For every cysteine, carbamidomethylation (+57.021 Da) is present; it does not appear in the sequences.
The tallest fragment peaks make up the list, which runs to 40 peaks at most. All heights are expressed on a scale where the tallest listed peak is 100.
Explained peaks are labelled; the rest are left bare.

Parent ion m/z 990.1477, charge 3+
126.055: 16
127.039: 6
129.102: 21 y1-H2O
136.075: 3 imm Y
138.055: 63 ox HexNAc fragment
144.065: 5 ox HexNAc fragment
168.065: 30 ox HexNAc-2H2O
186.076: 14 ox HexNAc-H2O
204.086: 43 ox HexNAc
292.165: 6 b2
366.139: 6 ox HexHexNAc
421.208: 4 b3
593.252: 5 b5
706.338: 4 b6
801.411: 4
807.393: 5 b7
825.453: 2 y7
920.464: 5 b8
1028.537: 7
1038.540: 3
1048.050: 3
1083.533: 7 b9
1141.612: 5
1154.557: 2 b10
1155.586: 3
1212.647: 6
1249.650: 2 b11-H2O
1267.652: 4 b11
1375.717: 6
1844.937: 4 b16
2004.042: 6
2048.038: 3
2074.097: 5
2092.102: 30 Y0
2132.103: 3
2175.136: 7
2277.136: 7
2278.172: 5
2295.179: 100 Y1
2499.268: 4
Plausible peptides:
1. YKEGDLTLYAINLHNVTK plus an N-glycan near 876 Da; its composition is open, fairly high

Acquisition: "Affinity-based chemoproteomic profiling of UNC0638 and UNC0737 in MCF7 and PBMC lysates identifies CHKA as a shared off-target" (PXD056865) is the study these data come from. The biological material was derived from Homo sapiens. The sample: strain: peripheral blood mononuclear cells; material: whole cell lysate; extract: affinity pull-down on immobilised UNC0965 (biotinylated UNC0638). Protein digestion was performed with trypsin. Measured on Q Exactive. Peaks come from MaxQuant's processed lists, in which most multiply charged fragments are given as 1+.